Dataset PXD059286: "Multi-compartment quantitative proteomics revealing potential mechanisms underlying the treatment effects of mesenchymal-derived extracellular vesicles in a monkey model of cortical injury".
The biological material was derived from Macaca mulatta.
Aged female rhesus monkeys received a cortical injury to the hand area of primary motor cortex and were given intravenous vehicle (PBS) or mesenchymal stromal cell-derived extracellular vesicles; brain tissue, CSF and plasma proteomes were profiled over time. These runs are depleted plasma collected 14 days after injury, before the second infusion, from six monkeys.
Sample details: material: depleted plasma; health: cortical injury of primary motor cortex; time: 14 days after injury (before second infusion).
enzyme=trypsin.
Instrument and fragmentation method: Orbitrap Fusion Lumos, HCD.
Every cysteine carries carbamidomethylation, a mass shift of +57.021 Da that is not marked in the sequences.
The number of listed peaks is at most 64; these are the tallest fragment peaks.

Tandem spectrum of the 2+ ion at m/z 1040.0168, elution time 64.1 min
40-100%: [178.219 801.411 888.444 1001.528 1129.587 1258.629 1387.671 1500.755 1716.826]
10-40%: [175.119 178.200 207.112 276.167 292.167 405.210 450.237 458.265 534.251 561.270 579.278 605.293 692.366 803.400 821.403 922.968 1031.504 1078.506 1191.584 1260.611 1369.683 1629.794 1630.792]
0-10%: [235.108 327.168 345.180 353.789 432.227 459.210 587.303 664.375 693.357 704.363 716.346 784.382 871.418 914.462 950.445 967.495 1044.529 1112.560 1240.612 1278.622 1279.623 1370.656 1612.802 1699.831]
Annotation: 175.119 (y1); 276.167 (y2); 405.210 (y3); 534.251 (y4); 605.293 (y5); 704.363 (y6); 801.411 (y7); 888.444 (y8); 1001.528 (y9); 1129.587 (y10); 1258.629 (y11); 1387.671 (y12); 1500.755 (y13); 1629.794 (y14); 1716.826 (y15); 922.968 (y16++); 235.108 (b2); 450.237 (b4); 579.278 (b5); 692.366 (b6); 821.403 (b7); 950.445 (b8); 1078.506 (b9); 1191.584 (b10); 1278.622 (b11); 784.382 (y7-NH3); 871.418 (y8-NH3); 1112.560 (y10-NH3); 1240.612 (y11-H2O); 1370.656 (y12-NH3); 914.462 (y16-NH3++); 432.227 (b4-H2O); 561.270 (b5-H2O); 803.400 (b7-H2O); 1260.611 (b11-H2O); 207.112 (a2); 1031.504 (p-NH3++); 292.167 (int YK); 327.168 (int KSE-H2O); 345.180 (int KSE); 458.265 (int KSEL); 459.210 (int SELE); 1279.623 (b11 iso1); 1630.792 (y14 iso1)
Top candidate: AYKSELEEQLSPVAEETR (confidence 0.99)
Mods: none | Chemical formula: C89H143N23O34 | Explained intensity: 87% | Protein: Apolipoprotein E (APOE, Q28502) | Residues: 91-108 | Observed mass: 2078.019 Da | Stretches of unproven order: A1-Y2